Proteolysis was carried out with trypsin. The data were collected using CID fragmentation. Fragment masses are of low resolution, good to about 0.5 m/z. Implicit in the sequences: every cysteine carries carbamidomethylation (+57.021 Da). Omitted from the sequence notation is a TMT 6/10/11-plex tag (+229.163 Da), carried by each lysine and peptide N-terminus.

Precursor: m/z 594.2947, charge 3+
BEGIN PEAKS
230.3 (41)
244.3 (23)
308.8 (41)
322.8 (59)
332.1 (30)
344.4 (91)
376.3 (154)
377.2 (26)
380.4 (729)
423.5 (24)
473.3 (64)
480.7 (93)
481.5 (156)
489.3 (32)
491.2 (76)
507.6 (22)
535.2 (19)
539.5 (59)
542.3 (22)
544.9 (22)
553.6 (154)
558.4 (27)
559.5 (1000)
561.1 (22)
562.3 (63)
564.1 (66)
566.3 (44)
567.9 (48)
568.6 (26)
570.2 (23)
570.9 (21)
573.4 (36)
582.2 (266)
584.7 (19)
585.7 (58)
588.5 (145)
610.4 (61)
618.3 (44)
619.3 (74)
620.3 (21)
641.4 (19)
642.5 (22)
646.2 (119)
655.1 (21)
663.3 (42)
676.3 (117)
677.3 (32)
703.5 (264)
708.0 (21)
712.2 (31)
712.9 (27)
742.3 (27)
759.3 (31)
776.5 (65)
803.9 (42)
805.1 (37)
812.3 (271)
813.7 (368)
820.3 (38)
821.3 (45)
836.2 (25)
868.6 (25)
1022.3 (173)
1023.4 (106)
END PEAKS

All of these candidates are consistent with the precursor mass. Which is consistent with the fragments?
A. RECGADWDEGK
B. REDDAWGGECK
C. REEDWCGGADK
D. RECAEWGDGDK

REEDWCGGADK, labeled C.

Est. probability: 99%
Marked peaks:
380.4 → b4++
582.2 → b7++
703.5 → b10++
1022.3 → y7
376.3 → y1
553.6 → b6++
588.5 → parent-H2O+++
646.2 → b9++
676.3 → y5
1023.4 → y7 iso1
491.2 → y2
619.3 → y4
562.3 → y3
677.3 → y5 iso1
759.3 → b4
742.3 → b4-NH3
377.2 → y1 iso1
620.3 → y4 iso1